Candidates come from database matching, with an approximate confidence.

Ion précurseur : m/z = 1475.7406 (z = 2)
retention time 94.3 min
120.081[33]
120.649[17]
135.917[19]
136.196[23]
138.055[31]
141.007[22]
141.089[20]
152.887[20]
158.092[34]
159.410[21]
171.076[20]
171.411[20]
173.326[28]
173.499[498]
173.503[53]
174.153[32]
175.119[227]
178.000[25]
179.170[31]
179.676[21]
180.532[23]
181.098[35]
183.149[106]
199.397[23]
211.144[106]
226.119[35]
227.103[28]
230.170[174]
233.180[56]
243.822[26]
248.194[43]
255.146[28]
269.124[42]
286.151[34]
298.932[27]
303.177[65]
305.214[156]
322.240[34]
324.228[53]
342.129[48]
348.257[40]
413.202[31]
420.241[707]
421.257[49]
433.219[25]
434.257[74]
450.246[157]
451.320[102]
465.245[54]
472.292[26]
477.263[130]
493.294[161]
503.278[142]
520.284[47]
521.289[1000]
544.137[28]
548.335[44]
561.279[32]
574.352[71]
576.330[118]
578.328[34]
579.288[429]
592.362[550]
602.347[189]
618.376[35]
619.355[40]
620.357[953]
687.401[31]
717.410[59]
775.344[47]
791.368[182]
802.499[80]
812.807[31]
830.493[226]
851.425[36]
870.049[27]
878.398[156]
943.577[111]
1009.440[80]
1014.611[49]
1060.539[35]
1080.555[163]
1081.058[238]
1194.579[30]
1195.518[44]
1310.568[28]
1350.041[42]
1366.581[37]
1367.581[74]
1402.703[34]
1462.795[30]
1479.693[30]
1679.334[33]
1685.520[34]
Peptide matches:
#1 (tmtpro)-DTVPLLAGGASGQLGNWMSPDEFQR (0.99)
Calculated monoisotopic mass: 2949.4615 Da | Intensity explained: 65% | Cleavages seen: 16 of 24 | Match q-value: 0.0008 | Measured neutral mass: 2949.467 Da | Stretches of unproven order: G8-L14, G15-N16, P20-D21
Ion assignments: 175.119 = y1 | 303.177 = y2 | 450.246 = y3 | 579.288 = y4 | 791.368 = y6 | 878.398 = y7 | 1009.440 = y8 | 1195.518 = y9 | 1366.581 = y11 | 420.241 = b1 | 521.289 = b2 | 620.357 = b3 | 717.410 = b4 | 830.493 = b5 | 943.577 = b6 | 1014.611 = b7 | 158.092 = y1-NH3 | 286.151 = y2-NH3 | 433.219 = y3-NH3 | 561.279 = y4-H2O | 503.278 = b2-H2O | 602.347 = b3-H2O | 493.294 = a2 | 592.362 = a3 | 802.499 = a5 | 183.149 = int(PL-CO) | 211.144 = int(PL) | 324.228 = int(PLL) | 342.129 = int(PDE) | 120.081 = imm(F) | 305.214 = cleaved tag

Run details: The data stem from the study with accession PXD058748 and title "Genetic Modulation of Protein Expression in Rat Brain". The sample is from Rattus norvegicus. Conditions of this sample: material: whole brain. The digesting enzyme was trypsin. Tandem mass spectra were obtained on Orbitrap Fusion by means of HCD fragmentation.